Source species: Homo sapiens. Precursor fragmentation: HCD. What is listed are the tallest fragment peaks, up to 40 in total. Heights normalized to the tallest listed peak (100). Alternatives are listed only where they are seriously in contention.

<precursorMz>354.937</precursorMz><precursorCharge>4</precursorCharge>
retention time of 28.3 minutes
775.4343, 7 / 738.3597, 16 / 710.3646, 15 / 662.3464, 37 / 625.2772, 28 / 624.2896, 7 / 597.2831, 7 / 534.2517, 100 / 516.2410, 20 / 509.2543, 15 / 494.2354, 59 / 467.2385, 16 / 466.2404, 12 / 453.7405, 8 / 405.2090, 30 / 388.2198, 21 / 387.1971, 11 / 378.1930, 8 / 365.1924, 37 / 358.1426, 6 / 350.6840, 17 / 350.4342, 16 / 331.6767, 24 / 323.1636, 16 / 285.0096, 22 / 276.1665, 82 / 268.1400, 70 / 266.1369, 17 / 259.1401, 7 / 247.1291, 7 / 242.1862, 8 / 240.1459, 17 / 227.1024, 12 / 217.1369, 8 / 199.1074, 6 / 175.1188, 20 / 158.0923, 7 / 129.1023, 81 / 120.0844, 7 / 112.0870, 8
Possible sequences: {"QRPEMLKEETR": 0.99}
Elemental formula: C58H101N19O20S
Calculated mass: 1415.7191 Da
Cleavages seen: 7 of 10
Protein: CUE domain-containing protein 2 (CUEDC2, Q9H467)
Protein's organism: Homo sapiens
Precursor neutral mass: 1415.719 Da
Order not shown by the fragments: Q1-E4
Annotation:
imm. R-NH3	112.0870
y1-NH3	158.0923
y1	175.1188
int. PE-CO	199.1074
int. PE	227.1024
int. LK	242.1862
b4-H2O++	247.1291
y2-NH3	259.1401
b2-NH3	268.1400
y2	276.1665
y5-NH3++	323.1636
y5++	331.6767
precursor-H2O++++	350.4342
precursor-NH3++++	350.6840
int. PEM	358.1426
b3-NH3	365.1924
b6++	378.1930
y3-H2O	387.1971
y6++	388.2198
y3	405.2090
y7++	453.7405
b4-NH3	494.2354
y8-H2O++	509.2543
y4-H2O	516.2410
y4	534.2517
b5-H2O	624.2896
b5-NH3	625.2772
y5	662.3464
b6-NH3	738.3597
y6	775.4343